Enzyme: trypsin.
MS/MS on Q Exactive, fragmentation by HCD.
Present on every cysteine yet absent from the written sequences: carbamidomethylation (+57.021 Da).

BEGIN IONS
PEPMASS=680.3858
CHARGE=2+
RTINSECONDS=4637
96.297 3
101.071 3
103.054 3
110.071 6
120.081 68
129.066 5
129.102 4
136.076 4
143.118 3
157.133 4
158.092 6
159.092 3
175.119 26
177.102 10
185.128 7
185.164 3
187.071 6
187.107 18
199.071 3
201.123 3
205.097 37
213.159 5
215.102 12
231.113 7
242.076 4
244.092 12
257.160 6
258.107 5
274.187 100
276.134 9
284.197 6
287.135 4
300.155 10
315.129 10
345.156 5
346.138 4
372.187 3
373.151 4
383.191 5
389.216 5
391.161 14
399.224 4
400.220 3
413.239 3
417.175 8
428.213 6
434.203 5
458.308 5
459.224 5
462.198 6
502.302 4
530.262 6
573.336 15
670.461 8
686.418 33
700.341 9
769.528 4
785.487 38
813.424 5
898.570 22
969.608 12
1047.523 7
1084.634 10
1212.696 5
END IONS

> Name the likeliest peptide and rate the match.
- FGADALVLALDVR 99%

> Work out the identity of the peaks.
101.071 -> GA-CO internal, 120.081 -> imm. F, 129.066 -> GA internal, 157.133 -> AL-CO internal, 158.092 -> y1-NH3, 175.119 -> y1, 177.102 -> a2, 185.128 -> AL internal, 185.164 -> LV-CO internal, 187.071 -> AD internal, 187.107 -> DV-CO internal, 205.097 -> b2, 213.159 -> LV internal, 215.102 -> DV internal, 244.092 -> GAD internal, 257.160 -> y2-NH3, 258.107 -> ADA internal, 274.187 -> y2, 276.134 -> b3, 284.197 -> ALV internal, 300.155 -> DAL internal, 315.129 -> GADA internal, 372.187 -> y3-NH3, 373.151 -> b4-H2O, 389.216 -> y3, 391.161 -> b4, 399.224 -> DALV internal, 413.239 -> LALD internal, 434.203 -> a5, 462.198 -> b5, 502.302 -> y4, 573.336 -> y5, 686.418 -> y6, 785.487 -> y7, 898.570 -> y8, 969.608 -> y9, 1084.634 -> y10, 1212.696 -> y12